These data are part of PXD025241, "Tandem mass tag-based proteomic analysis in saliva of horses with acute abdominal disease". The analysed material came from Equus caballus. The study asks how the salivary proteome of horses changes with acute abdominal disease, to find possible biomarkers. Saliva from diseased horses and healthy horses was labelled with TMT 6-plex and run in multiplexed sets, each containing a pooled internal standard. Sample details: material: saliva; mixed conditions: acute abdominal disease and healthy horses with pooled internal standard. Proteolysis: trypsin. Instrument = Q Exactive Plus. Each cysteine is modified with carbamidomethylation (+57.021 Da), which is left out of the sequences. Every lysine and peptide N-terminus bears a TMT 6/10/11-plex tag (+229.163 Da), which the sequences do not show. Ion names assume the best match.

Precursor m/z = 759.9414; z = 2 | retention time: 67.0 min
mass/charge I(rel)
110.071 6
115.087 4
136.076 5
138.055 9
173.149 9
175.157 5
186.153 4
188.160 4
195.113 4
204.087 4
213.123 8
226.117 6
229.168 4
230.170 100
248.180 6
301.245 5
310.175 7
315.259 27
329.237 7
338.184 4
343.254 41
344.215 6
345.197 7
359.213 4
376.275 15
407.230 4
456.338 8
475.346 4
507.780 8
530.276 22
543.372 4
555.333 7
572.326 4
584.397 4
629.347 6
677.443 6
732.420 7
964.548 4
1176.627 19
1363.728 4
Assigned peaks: cleaved tag (230.17), a1 (315.26), b1 (343.25), y1 (376.28), y2 (475.35), b3 (555.33), y4 (677.44), y7 (964.55), y9 (1176.63)
Best hit: IPDTADTTVK
P(correct): 99%
Precursor mass error: -1.6 ppm
Share of listed intensity explained: 54%
Protein match: Deoxyribonuclease-1 (DNASE1, Q4AEE3)
Organism: Equus caballus
Specificity: one end was not made by the enzyme
Order not shown by the fragments: P2-D3, T4-D6